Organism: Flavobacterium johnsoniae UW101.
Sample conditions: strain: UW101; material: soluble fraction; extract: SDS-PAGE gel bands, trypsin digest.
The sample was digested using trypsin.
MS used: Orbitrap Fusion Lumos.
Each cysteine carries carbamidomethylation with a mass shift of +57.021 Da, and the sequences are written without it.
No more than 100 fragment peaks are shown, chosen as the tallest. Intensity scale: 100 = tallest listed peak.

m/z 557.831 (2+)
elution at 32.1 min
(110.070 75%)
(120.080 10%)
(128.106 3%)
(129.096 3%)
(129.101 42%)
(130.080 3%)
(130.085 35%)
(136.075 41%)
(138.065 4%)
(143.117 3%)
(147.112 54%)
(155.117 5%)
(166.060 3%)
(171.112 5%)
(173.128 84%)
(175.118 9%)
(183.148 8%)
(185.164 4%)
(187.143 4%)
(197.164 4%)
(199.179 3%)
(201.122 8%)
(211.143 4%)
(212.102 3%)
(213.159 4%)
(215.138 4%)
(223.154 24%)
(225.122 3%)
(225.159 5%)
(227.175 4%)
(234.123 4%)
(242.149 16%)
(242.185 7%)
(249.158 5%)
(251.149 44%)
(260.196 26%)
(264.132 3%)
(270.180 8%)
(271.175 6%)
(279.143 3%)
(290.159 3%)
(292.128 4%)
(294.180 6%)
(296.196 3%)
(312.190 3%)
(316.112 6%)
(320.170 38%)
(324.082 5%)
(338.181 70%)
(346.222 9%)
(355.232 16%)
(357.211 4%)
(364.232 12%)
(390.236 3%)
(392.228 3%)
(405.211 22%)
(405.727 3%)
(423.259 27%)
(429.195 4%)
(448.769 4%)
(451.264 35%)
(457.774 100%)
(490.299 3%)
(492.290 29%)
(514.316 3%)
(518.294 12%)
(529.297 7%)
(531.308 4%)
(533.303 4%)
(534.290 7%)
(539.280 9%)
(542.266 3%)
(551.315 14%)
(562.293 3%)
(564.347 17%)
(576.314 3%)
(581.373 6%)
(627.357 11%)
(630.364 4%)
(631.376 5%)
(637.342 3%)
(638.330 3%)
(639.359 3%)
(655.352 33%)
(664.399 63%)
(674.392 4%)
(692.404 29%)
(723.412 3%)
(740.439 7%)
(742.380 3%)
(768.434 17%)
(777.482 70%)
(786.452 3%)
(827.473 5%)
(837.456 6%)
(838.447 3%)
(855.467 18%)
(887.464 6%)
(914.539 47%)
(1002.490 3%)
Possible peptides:
1. SIHLLQYLK	0.99
Chemical formula: C53H87N13O13
Monoisotopic mass: 1113.6546 Da
Matched intensity: 78%
Bonds covered: 8 of 8
Protein: Histidine-specific methyltransferase SAM-dependent domain-containing protein (Fjoh_3834, A5FD74)
Position in protein: 101-109
Stretches of unproven order: none
Peak labels:
y_7(2+) 457.774
a_2 173.128
imm. H 110.070
y_6 777.482
b_3 338.181
y_5 664.399
y_1 147.112
y_7 914.539
IH internal 251.149
y_1-H2O 129.101
imm. Y 136.075
b_3-H2O 320.170
y_1-NH3 130.085
b_4 451.264
b_6 692.404
HLLQ internal 492.290
y_3 423.259
y_2 260.196
IH-CO internal 223.154
LQY internal 405.211
b_7 855.467
b_5 564.347
LLQ internal 355.232
LQ internal 242.149
y_4 551.315
LLQY internal 518.294
IHL internal 364.232
b_2 201.122
y_4-NH3 534.290
y_2-H2O 242.185
b_7-H2O 837.456
a_7 827.473
b_6-H2O 674.392
LL internal 227.175
y_4-H2O 533.303
QY internal 292.128
b_7-NH3 838.447
y_8(2+) 514.316
QY-CO internal 264.132
LL-CO internal 199.179